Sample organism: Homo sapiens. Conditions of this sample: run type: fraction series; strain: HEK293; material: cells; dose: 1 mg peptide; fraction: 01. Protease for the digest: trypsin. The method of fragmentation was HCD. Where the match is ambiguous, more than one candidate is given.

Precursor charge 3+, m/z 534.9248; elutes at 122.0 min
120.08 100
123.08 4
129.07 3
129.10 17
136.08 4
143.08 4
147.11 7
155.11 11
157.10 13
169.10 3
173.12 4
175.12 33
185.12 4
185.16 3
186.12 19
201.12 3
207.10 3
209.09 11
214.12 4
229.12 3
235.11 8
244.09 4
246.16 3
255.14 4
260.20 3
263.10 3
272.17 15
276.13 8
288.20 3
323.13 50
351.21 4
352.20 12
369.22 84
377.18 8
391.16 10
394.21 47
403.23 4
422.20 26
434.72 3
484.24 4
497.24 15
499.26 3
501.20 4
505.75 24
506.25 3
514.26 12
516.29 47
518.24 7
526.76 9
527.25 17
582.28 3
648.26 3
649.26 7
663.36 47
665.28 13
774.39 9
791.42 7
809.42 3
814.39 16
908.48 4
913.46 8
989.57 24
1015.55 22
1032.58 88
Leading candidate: (pyro)-QPNVQDFQFFPPR 99%
PTMs: cyclisation to pyroglutamate on the N-terminus | Elemental formula: C76H103N19O20 | Precursor error: -6.3 ppm | Bonds covered: 10 of 12 | Order not fixed by the main ion series: Q1-P2, D6-F7
Ions assigned: 120.08 imm F, 175.12 y1, 185.12 y3++, 186.12 int. NV-CO, 209.09 b2, 214.12 int. NV, 235.11 int. DF-CO, 244.09 int. QD, 255.14 y2-NH3, 263.10 int. DF, 272.17 y2, 276.13 int. FQ, 323.13 b3, 351.21 y3-H2O, 352.20 y3-NH3, 369.22 y3, 391.16 int. QDF, 394.21 a4, 422.20 b4, 499.26 y4-NH3, 516.29 y4, 527.25 y8++, 582.28 y9-H2O++, 648.26 b6-NH3, 663.36 y5, 774.39 y6-NH3, 791.42 y6